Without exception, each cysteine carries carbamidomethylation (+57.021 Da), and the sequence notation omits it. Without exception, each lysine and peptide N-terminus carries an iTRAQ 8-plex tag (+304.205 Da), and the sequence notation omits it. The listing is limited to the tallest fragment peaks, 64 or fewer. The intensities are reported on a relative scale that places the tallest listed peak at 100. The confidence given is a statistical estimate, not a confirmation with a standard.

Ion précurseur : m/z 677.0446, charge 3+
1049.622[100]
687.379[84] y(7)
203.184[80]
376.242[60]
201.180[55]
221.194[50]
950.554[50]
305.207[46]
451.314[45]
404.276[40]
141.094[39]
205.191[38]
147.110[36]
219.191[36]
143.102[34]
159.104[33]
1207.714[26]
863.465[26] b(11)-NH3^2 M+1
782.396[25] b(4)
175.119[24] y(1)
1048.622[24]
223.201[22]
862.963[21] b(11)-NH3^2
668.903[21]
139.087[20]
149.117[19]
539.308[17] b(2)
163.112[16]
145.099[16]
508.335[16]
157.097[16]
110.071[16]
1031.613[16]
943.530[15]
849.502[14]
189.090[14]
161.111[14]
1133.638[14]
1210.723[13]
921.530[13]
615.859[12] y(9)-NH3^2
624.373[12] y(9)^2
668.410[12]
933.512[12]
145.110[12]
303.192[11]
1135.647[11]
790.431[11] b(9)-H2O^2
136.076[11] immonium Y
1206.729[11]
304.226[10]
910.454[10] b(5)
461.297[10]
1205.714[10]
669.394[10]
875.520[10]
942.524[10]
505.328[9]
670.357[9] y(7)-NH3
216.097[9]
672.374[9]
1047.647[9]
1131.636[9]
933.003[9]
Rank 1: AYQDQKPGTSGLR, probability 0.90
Calculated monoisotopic mass: 2028.1214 Da
Error: -4.6 ppm
Matched intensity: 17%
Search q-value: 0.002
Neutral mass: 2028.112 Da

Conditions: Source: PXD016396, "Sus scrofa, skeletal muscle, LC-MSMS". The sample under study is from Sus scrofa domesticus. Sample details: run type: fraction series; strain: Duroc x Landrace x Large White crossbred; material: longissimus dorsi skeletal muscle; multiplexed diets: control (1.31% lysine), lysine deficiency (0.83% lysine), lysine rescue, pooled reference; fraction: 14. The digestion used trypsin. Peptides were fragmented with HCD and the spectra were recorded on Orbitrap Fusion.